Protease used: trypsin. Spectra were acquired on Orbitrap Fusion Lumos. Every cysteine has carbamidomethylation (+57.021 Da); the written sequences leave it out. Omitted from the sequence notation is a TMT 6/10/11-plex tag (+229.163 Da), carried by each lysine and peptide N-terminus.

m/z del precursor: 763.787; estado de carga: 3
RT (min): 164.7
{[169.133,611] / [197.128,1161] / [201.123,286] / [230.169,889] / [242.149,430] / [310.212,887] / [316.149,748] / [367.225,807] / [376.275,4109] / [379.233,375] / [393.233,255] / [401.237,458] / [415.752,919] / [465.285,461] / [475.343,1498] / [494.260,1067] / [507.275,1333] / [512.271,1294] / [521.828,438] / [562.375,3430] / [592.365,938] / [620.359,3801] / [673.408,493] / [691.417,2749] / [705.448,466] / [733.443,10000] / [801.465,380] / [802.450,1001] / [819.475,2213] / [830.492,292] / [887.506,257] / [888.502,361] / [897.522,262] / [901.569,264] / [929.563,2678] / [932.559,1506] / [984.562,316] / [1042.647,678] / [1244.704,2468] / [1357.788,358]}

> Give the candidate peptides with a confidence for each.
YNIIPVLSDILQESVK
Estimated confidence: 0.99

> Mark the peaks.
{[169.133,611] [PV-CO internal] / [197.128,1161] [PV internal] / [201.123,286] [LS internal] / [230.169,889] [cleaved tag] / [242.149,430] [LQ internal] / [310.212,887] [IPV internal] / [316.149,748] [LSD internal] / [367.225,807] [none] / [376.275,4109] [y1] / [379.233,375] [none] / [393.233,255] [b1] / [401.237,458] [y5-H2O²⁺] / [415.752,919] [none] / [465.285,461] [none] / [475.343,1498] [y2] / [494.260,1067] [none] / [507.275,1333] [b2] / [512.271,1294] [PVLSD internal] / [521.828,438] [none] / [562.375,3430] [y3] / [592.365,938] [a3] / [620.359,3801] [b3] / [673.408,493] [y4-H2O] / [691.417,2749] [y4] / [705.448,466] [a4] / [733.443,10000] [b4] / [801.465,380] [y5-H2O] / [802.450,1001] [y5-NH3] / [819.475,2213] [y5] / [830.492,292] [b5] / [887.506,257] [none] / [888.502,361] [none] / [897.522,262] [none] / [901.569,264] [a6] / [929.563,2678] [b6] / [932.559,1506] [y6] / [984.562,316] [none] / [1042.647,678] [b7] / [1244.704,2468] [b9] / [1357.788,358] [b10]}

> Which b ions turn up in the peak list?
b1, b2, b3, b4, b5, b6, b7, b9 and b10.

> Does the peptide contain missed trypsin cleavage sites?
Zero.

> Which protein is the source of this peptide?
V-type proton ATPase subunit H (ATP6V1H, A0ABI7XEG8), residues 263 to 278.

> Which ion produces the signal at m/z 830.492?
m/z 830.492 is due to b5, that is, the first 5 residues (YNIIP), charge 1+.